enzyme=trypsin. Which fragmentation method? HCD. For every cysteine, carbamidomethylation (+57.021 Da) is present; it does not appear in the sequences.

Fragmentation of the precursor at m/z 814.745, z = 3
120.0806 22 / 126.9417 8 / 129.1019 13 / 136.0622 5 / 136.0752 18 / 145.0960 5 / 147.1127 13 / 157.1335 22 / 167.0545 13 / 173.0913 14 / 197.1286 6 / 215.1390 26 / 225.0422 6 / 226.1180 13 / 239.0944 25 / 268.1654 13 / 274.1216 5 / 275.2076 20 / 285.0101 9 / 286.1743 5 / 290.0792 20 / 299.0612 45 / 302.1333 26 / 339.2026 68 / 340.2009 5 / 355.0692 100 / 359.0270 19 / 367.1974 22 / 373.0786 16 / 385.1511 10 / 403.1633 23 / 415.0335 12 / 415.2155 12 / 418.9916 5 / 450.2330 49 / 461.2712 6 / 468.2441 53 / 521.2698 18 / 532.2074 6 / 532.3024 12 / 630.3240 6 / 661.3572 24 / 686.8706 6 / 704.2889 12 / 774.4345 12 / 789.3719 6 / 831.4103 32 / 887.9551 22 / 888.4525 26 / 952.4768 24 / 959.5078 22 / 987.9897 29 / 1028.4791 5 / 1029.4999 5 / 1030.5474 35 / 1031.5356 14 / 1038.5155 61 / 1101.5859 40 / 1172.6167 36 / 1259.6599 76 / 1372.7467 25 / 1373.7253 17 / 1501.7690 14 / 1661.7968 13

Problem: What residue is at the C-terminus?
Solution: Lysine, i.e. K.

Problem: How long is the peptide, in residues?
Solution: Length: 24 residues.

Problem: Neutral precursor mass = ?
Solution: Computed: 2441.213 Da. Method: (m/z − 1.00728) × 3.

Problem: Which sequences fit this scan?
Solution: (pyro)-QAAITAEICEISAAANAIEAADKK
Confidence in the match: firm, 99%
Alternative assignments: none in contention

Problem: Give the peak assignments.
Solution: [(1259.6599, "y13"), (339.2026, "a4"), (1038.5155, "y20²⁺"), (468.2441, "b5"), (450.2330, "b5-H2O"), (1101.5859, "y11"), (1172.6167, "y12"), (1030.5474, "y10"), (831.4103, "y16²⁺"), (987.9897, "y19²⁺"), (888.4525, "y17²⁺ 13C"), (215.1390, "internal-IT"), (302.1333, "internal-TAE"), (1372.7467, "y14"), (952.4768, "y18²⁺"), (661.3572, "y6"), (403.1633, "internal-EIC"), (959.5078, "y9"), (367.1974, "b4"), (887.9551, "y17²⁺"), (290.0792, "internal-CE"), (275.2076, "y2"), (521.2698, "b6-H2O"), (173.0913, "internal-TA"), (1501.7690, "y15"), (129.1019, "y1-H2O"), (1661.7968, "y16"), (268.1654, "internal-AIT-H2O"), (147.1127, "y1"), (226.1180, "a3"), (415.2155, "internal-ITAE"), (532.3024, "y5"), (774.4345, "y7"), (385.1511, "internal-EIC-H2O"), (197.1286, "internal-IT-H2O"), (686.8706, "y14²⁺"), (630.3240, "y13²⁺"), (532.2074, "internal-EICE"), (461.2712, "y4"), (145.0960, "internal-TA-CO"), (1029.4999, "y20-H2O²⁺"), (286.1743, "internal-AIT"), (274.1216, "internal-IC")]

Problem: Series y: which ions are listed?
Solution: y1, y2, y4, y5, y6, y7, y9, y10, y11, y12, y13, y14, y15, y16, y17, y18, y19 and y20.

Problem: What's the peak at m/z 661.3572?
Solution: Peak m/z 661.3572 -> y6: the last 6 residues (EAADKK), charge 1+.

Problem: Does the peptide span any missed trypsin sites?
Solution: 1 left uncut: after K23.